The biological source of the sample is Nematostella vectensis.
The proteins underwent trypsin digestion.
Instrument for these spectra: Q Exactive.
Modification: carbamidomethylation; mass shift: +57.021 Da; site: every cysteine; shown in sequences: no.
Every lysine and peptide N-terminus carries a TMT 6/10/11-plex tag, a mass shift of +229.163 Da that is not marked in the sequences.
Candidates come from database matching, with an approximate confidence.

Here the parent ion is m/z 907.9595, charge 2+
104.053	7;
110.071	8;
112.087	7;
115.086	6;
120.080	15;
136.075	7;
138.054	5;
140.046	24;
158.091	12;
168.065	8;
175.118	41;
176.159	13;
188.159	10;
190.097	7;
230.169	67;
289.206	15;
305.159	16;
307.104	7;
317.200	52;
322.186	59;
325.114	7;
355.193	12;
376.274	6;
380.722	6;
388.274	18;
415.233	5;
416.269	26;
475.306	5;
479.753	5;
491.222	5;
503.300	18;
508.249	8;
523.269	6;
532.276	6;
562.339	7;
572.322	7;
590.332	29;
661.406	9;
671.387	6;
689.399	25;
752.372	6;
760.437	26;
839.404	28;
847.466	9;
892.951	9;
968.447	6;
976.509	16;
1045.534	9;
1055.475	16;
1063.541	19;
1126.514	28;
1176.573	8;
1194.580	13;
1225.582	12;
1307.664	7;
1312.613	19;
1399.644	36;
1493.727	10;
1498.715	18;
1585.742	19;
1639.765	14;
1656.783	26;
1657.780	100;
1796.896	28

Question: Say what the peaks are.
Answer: y(1) +R 175.118, y(2) +F 322.186, y(4) +GE 508.249, y(6) +ML 752.372, y(7) +S 839.404, y(8) +E 968.447, y(9) +S 1055.475, y(10) +A 1126.514, y(11) +V 1225.582, y(12) +S 1312.613, y(13) +S 1399.644, y(14) +V 1498.715, b(1) +S 317.200, b(2) +V 416.269, b(3) +S 503.300, b(4) +S 590.332, b(5) +V 689.399, b(6) +A 760.437, b(7) +S 847.466, b(8) +E 976.509, b(9) +S 1063.541, b(10) +M 1194.580, b(11) +L 1307.664, b(13) +GE 1493.727, y(1)-NH3 158.091, y(2)-NH3 305.159, y(4)-NH3 491.222, b(4)-H2O 572.322, b(5)-H2O 671.387, b(9)-H2O 1045.534, b(10)-H2O 1176.573, a(1) 289.206, a(2) 388.274, a(3) 475.306, a(4) 562.339, a(5) 661.406, imm(M) 104.053, imm(R-NH3) 112.087, imm(F) 120.080, intact tag 230.169

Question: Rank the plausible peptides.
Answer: SVSSVASESMLGEFR (99%)

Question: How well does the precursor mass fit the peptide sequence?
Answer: Since the calculated m/z is 907.9614, the error works out to -2.1 ppm.

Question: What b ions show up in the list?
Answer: b1, b2, b3, b4, b5, b6, b7, b8, b9, b10, b11 and b13.